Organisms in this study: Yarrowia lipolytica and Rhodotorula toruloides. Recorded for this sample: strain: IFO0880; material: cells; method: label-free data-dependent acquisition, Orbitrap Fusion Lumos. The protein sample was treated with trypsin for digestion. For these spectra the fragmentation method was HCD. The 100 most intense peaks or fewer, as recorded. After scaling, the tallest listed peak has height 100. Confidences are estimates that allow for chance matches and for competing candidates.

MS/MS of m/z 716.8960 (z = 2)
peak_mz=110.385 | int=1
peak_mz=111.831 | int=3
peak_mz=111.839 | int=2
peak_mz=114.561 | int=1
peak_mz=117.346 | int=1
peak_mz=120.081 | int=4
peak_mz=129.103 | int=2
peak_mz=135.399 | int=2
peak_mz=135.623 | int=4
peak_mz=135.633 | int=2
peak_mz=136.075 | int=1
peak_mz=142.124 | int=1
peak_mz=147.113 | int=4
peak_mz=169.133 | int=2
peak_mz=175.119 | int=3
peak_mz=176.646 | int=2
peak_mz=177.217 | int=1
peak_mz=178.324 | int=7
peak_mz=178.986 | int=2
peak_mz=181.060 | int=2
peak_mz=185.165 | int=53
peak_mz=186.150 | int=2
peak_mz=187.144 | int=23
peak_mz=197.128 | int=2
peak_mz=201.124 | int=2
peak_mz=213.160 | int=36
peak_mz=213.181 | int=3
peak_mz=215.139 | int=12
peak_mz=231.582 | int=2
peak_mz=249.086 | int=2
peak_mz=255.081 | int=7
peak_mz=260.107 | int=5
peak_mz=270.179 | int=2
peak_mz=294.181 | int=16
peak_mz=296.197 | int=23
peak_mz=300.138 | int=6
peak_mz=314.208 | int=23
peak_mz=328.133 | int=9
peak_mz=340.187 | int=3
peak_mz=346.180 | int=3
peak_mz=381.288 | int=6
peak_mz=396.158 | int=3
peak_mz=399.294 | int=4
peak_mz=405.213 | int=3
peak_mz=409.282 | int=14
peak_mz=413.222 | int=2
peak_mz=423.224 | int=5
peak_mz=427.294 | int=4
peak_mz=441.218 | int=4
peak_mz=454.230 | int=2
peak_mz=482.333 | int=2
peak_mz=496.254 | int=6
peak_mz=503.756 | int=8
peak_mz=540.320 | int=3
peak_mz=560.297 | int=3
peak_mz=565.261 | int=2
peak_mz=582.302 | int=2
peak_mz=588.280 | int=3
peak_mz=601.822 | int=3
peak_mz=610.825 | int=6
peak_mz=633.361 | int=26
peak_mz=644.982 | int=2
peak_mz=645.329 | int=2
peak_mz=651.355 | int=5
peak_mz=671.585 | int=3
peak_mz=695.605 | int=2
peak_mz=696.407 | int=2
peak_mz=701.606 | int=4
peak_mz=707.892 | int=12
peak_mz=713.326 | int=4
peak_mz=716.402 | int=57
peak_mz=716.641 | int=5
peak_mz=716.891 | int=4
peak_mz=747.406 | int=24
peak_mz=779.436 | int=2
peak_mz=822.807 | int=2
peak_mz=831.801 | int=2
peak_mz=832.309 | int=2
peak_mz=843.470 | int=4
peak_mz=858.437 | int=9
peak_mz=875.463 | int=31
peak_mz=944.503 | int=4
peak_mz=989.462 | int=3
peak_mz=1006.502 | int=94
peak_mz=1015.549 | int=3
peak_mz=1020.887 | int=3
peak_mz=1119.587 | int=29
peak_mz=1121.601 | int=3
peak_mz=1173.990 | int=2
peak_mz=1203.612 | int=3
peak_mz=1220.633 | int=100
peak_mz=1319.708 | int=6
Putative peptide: IVTIMQNPLQ[Deamidated]FK
Reliability: 99%
Modified residues: deamidation on Q10; Molecular formula: C66H109N15O18S; Taxon: Rhodotorula toruloides; Precursor neutral mass: 1431.777 Da; Residues whose order the peaks leave open: P8-L9
Peak annotations:
m/z 147.113: y1
m/z 294.181: y2
m/z 423.224: y3
m/z 633.361: y5
m/z 747.406: y6
m/z 875.463: y7
m/z 1006.502: y8
m/z 503.756: y8++
m/z 1119.587: y9
m/z 560.297: y9++
m/z 1220.633: y10
m/z 610.825: y10++
m/z 1319.708: y11
m/z 213.160: b2
m/z 314.208: b3
m/z 427.294: b4
m/z 129.103: y1-H2O
m/z 405.213: y3-H2O
m/z 858.437: y7-NH3
m/z 1203.612: y10-NH3
m/z 601.822: y10-H2O++
m/z 651.355: y11-H2O++
m/z 296.197: b3-H2O
m/z 409.282: b4-H2O
m/z 540.320: b5-H2O
m/z 1121.601: b10-H2O
m/z 185.165: a2
m/z 399.294: a4
m/z 707.892: parent-H2O++
m/z 187.144: internal-TI-CO
m/z 197.128: internal-TI-H2O
m/z 201.124: internal-VT
m/z 215.139: internal-TI
m/z 260.107: internal-MQ
m/z 340.187: internal-PLQ[Deamidated]
m/z 346.180: internal-TIM
m/z 454.230: internal-NPLQ[Deamidated]
m/z 120.081: imm(F)